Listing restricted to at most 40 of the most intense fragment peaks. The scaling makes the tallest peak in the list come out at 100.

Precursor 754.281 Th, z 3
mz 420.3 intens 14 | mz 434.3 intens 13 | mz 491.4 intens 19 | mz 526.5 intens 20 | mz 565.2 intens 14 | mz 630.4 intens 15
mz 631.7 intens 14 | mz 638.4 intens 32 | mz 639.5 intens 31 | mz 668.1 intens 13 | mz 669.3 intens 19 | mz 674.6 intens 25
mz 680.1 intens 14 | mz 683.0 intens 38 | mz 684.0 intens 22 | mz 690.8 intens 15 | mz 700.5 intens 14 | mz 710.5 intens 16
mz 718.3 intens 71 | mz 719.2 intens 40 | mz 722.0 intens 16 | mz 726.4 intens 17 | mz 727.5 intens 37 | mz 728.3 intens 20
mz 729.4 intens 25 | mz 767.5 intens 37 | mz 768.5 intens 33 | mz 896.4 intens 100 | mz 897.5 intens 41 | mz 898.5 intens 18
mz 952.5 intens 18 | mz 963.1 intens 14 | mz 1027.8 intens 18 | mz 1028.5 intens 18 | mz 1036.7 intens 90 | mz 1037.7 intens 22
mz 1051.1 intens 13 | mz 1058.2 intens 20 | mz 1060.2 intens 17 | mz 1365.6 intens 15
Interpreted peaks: 420.3 y4; 491.4 y5; 638.4 y6; 767.5 y7; 896.4 y8; 727.5 y12^2; 1036.7 y17^2; 434.3 b3; 565.2 b4; 1365.6 b10; 683.0 b10^2; 1058.2 b17^2; 963.1 y16-H2O^2; 897.5 y8 M+1
Peptide: (+42.01)-M(+15.99)EDMNEY(+79.97)SNIEEFAEGSK
Estimated confidence: 70%
Lower-ranked matches: (+42.01)-MEDM(+15.99)NEY(+79.97)SNIEEFAEGSK (confidence 25%)
Source protein: Heterogeneous nuclear ribonucleoprotein D-like (HNRNPDL, O14979); Protein positions: 120-137; Organism: Homo sapiens; Neutral mass: 2259.821 Da

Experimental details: Sample species: Homo sapiens. Experimental condition: strain: HEK293 SHP2 knockout; material: cells; genotype: SHP2 C459S/D425A substrate-trapping mutant; treatment: EGF; extract: global, PT66 phosphotyrosine antibody and PolyMAC enrichment. Digestion protease: trypsin. For these measurements the instrument was LTQ Orbitrap Velos and fragmentation was done by CID. Low-resolution MS/MS; allow 0.5 m/z on fragment masses.